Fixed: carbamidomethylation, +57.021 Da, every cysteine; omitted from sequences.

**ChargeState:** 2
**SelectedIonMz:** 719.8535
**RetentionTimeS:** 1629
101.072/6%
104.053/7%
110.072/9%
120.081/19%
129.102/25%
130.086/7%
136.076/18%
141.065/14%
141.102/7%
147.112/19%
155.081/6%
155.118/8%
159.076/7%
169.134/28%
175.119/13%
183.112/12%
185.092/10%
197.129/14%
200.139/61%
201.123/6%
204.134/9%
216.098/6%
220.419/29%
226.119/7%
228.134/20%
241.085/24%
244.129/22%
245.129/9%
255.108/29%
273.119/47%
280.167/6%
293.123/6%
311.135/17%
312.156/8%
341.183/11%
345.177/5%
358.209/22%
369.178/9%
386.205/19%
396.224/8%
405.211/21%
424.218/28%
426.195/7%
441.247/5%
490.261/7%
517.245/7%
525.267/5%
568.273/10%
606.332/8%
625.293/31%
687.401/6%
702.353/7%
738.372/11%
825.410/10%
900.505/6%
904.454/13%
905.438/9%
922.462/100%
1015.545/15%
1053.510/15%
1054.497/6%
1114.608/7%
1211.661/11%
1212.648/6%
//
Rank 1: GTNLMPSIGYGSNK
Probability correct: 99%
PTMs: none
Molecular formula: C61H99N17O21S
Backbone bonds with an ion: 10 of 13
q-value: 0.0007
Source protein: 60S ribosomal protein L32 (PF3D7_0903900, Q8I3B0)
Residues: 48-61
Protein's organism: Plasmodium falciparum
Fragment assignments: 147.112: y1 +K, 405.211: y4 +GSN, 568.273: y5 +Y, 625.293: y6 +G, 738.372: y7 +I, 825.410: y8 +S, 922.462: y9 +P, 1053.510: y10 +M, 159.076: b2 +GT, 273.119: b3 +N, 386.205: b4 +L, 517.245: b5 +M, 129.102: y1-H2O, 130.086: y1-NH3, 244.129: y2-NH3, 904.454: y9-H2O, 905.438: y9-NH3, 141.065: b2-H2O, 255.108: b3-H2O, 369.178: b4-NH3, 358.209: a4, 183.112: int(SI-H2O), 185.092: int(PS), 200.139: int(NL-CO), 201.123: int(SI), 216.098: int(TN), 228.134: int(NL), 245.129: int(LM), 104.053: immonium M, 136.076: immonium Y

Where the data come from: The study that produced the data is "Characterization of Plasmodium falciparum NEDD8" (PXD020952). Taxon: Plasmodium falciparum D10. Experimental condition: strain: D10; material: asexual erythrocytic stage parasites (saponin-isolated); genotype: expressing HA-tagged PfNEDD8; treatment: anti-HA immunoprecipitation; medium: RPMI1640-albumax in human erythrocytes; time: asynchronous culture; extract: anti-HA immunoprecipitate, in-gel trypsin digest. Cleavage enzyme: trypsin. Spectra from Q Exactive HF, fragmentation method HCD.